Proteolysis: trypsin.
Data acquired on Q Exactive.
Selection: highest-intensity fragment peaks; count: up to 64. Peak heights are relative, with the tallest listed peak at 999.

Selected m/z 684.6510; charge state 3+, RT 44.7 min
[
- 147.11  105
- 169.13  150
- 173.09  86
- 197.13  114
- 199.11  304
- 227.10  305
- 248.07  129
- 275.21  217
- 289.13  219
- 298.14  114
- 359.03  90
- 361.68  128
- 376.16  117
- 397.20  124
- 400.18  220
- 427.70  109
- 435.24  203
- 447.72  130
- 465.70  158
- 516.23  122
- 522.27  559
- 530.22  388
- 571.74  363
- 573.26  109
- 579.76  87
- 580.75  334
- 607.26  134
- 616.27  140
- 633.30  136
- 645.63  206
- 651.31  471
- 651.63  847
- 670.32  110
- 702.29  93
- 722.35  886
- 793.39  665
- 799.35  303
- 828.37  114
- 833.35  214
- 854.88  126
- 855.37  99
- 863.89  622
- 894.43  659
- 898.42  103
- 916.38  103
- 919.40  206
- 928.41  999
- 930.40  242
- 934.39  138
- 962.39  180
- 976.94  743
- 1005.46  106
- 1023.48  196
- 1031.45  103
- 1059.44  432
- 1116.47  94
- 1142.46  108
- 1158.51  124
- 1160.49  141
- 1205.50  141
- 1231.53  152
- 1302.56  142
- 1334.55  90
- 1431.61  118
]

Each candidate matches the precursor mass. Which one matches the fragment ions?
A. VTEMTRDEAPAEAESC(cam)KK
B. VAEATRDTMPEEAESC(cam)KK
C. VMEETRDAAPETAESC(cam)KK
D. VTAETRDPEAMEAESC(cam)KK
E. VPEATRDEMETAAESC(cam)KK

Which one? E, VPEATRDEMETAAESC(cam)KK.

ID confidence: 0.99
Identified fragments: 147.11 -> y1; 169.13 -> a2; 173.09 -> internal-AT; 197.13 -> b2; 199.11 -> internal-PE-CO; 227.10 -> internal-PE; 248.07 -> internal-SC(cam); 275.21 -> y2; 289.13 -> internal-C(cam)K; 298.14 -> internal-PEA; 361.68 -> y6²⁺; 376.16 -> internal-SC(cam)K; 397.20 -> y7²⁺; 435.24 -> y3; 447.72 -> y8²⁺; 522.27 -> y4; 579.76 -> b10²⁺; 633.30 -> y5-H2O; 651.31 -> y5; 651.63 -> y17³⁺; 670.32 -> internal-PEATRD; 722.35 -> y6; 793.39 -> y7; 828.37 -> y14²⁺; 854.88 -> y15-H2O²⁺; 855.37 -> y15-NH3²⁺; 863.89 -> y15²⁺; 894.43 -> y8; 898.42 -> b8; 919.40 -> y16-H2O²⁺; 928.41 -> y16²⁺; 976.94 -> y17²⁺; 1005.46 -> y9-H2O; 1023.48 -> y9; 1158.51 -> b10